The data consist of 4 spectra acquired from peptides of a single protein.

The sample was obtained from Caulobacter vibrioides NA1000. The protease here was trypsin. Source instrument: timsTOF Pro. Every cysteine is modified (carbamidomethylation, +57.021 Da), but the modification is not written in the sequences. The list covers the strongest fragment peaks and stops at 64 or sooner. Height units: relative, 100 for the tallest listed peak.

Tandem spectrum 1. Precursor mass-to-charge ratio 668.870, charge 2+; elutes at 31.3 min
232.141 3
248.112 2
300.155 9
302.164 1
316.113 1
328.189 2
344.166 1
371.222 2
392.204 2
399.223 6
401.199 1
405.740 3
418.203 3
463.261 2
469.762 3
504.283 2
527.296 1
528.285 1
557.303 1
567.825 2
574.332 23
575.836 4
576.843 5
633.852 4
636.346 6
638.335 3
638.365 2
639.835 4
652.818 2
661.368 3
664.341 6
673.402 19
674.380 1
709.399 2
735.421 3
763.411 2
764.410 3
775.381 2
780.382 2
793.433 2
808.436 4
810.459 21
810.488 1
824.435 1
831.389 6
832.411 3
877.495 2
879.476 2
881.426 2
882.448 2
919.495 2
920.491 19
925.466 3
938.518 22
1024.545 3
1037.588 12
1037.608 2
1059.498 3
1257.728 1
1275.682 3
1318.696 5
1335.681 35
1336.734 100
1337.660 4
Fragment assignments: 300.155 b3, 328.189 int. DLV, 399.223 b4, 469.762 y8++, 557.303 y5-NH3, 574.332 y5, 575.836 y10++, 636.346 a6, 664.341 b6, 673.402 y6, 735.421 a7, 763.411 b7, 793.433 y7-NH3, 810.459 y7, 938.518 y8, 1037.588 y9, 1336.734 p
Shortlist:
1. ADLVQHVLTNAR [very strong]

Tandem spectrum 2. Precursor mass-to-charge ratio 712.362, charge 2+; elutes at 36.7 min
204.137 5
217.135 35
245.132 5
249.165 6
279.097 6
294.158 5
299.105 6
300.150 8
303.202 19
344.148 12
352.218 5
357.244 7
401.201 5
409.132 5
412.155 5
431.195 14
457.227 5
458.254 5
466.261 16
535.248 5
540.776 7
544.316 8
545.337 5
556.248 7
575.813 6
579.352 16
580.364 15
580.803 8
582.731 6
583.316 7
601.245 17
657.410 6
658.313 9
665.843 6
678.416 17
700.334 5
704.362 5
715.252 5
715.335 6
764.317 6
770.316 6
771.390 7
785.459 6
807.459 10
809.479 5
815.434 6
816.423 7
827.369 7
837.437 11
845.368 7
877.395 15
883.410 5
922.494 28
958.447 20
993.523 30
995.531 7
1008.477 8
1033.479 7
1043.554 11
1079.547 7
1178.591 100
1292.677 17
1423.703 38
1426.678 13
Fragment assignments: 204.137 y2, 217.135 a2, 245.132 b2, 303.202 y3, 431.195 b4, 457.227 int. DEVL, 466.261 y4, 579.352 y5, 678.416 y6, 807.459 y7, 827.369 b8-H2O, 845.368 b8, 922.494 y8, 958.447 b9, 993.523 y9, 1292.677 y12, 1423.703 p
Shortlist:
1. MIGEADEVLYVGK [very strong]

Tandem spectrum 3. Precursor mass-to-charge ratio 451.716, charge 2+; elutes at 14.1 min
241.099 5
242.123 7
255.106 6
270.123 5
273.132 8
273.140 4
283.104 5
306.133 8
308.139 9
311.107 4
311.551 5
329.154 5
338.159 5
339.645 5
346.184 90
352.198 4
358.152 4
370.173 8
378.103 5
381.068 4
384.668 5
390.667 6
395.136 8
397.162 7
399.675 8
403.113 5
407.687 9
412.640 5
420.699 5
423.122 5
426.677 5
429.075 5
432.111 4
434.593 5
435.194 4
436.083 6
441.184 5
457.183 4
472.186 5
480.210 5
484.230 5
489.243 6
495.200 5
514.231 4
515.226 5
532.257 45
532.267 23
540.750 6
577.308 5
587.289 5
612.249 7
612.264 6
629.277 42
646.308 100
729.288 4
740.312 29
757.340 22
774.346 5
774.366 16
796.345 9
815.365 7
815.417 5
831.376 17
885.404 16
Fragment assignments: 329.154 y3-NH3, 346.184 y3, 358.152 int. NWG, 407.687 y7-NH3++, 532.267 y4, 629.277 y5-NH3, 646.308 y5, 757.340 y6-NH3, 774.366 y6
Shortlist:
1. AGQNWGNR [very strong]

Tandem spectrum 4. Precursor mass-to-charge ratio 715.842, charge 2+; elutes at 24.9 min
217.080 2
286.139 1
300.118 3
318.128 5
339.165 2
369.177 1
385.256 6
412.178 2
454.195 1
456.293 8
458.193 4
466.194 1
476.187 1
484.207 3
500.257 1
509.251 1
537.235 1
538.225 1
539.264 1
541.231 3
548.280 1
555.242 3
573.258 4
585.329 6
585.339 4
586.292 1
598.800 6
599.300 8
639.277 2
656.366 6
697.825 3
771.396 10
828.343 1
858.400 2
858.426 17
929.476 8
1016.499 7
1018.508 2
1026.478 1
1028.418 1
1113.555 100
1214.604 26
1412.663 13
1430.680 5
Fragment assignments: 217.080 b2, 286.139 int. TPS, 300.118 b3-H2O, 318.128 b3, 369.177 int. AEAP, 385.256 y3, 456.293 y4, 484.207 b5-H2O, 548.280 y11-H2O++, 555.242 b6-H2O, 573.258 b6, 585.339 y5, 598.800 y12-H2O++, 599.300 y12-NH3++, 656.366 y6, 771.396 y7, 828.343 b9-H2O, 858.426 y8, 929.476 y9, 1016.499 y10, 1028.418 b11-H2O, 1113.555 y11, 1214.604 y12, 1430.680 p
Shortlist:
1. TDTPSASDAEAPLR [very strong]

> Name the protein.
UvrABC system protein C (uvrC, Q9A4F3).

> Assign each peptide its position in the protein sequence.
TDTPSASDAEAPLR (2-15), MIGEADEVLYVGK (42-54), AGQNWGNR (293-300), ADLVQHVLTNAR (377-388).

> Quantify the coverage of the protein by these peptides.
Coverage 7% (47/640 residues).